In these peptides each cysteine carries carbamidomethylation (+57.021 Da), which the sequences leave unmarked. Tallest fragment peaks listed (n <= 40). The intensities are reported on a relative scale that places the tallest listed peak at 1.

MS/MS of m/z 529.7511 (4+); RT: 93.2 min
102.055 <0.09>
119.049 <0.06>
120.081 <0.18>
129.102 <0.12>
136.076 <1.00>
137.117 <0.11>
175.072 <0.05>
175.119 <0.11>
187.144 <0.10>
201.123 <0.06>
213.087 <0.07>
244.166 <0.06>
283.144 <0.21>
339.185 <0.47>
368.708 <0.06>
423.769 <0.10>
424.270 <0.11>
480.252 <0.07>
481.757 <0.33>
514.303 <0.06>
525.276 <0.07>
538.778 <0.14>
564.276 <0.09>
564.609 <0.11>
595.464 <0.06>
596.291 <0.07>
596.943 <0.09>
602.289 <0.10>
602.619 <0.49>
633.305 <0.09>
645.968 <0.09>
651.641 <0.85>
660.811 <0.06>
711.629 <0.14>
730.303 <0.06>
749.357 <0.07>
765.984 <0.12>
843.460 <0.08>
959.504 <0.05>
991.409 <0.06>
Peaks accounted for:
| m/z | ion |
|---|---|
| 175.119 | y1 |
| 368.708 | y5++ |
| 481.757 | y7++ |
| 538.778 | y8++ |
| 596.291 | y9++ |
| 660.811 | y10++ |
| 564.276 | y13+++ |
| 602.619 | y14+++ |
| 651.641 | y15+++ |
| 283.144 | a2 |
| 102.055 | imm(E) |
| 120.081 | imm(F) |
| 136.076 | imm(Y) |
| 564.609 | y13+++ 13C |
Best hit: YFDRVDEN(+0.98)NPEYLRER
Assignment confidence: 0.98
Mods: deamidation on N8; Chemical formula: C92H134N26O32; Precursor error: +4.5 ppm; Intensity explained: 60%; Cleavages seen: 9 of 15; Source protein: Alpha-adducin (ADD1, P35611); Order not shown by the fragments: R4-D6, P10-E11, Y12-E15

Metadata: The origin of the sample is Homo sapiens. The sample: material: FFPE prostate tissue; extract: whole cell protein extract; method: super-SILAC spike-in, SAX fractionation, Q Exactive. Protein cleavage by trypsin. Fragmentation technique: HCD.